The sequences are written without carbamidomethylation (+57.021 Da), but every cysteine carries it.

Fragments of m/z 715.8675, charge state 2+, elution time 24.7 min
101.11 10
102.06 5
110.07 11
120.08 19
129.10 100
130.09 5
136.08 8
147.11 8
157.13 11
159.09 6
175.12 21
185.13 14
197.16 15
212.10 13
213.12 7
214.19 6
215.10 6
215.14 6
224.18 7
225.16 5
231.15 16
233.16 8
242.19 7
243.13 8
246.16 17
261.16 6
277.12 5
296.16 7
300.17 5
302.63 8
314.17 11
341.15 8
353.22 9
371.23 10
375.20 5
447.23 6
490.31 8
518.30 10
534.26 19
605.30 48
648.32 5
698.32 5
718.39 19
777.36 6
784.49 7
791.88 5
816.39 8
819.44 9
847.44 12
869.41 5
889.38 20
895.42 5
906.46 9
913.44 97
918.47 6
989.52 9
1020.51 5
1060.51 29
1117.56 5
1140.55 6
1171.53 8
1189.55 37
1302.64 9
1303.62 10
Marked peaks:
- a1, 101.11
- Imm-E, 102.06
- Imm-F, 120.08
- y1, 175.12
- a2, 214.19
- b2-H2O, 224.18
- b2-NH3, 225.16
- b2, 242.19
- y2, 246.16
- internal PTP, 296.16
- internal PNE, 341.15
- b3-H2O, 353.22
- b3, 371.23
- y3, 375.20
- a4, 490.31
- b4, 518.30
- y6-NH3, 698.32
- y7, 816.39
- y8-H2O, 895.42
- y8, 913.44
- y9, 1060.51
- y10-H2O, 1171.53
- y10, 1189.55
- y11, 1302.64
Candidate: KIEFPTPNEEAR [99%]
PTMs: none
Elemental formula: C63H99N17O21
Explained intensity: 42%
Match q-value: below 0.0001
Protein: 26s protease regulatory subunit 6a (EmuJ_001190500, A0A068XYP6)
Location: 338-349
Protein's organism: Echinococcus multilocularis

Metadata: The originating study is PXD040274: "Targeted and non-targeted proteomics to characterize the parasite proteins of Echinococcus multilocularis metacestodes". Biological source: Echinococcus multilocularis. The sample: material: metacestode vesicle tissue; method: nanoLC C18, Q Exactive, data-dependent label-free. Proteins were proteolysed with trypsin. Fragmentation method: HCD.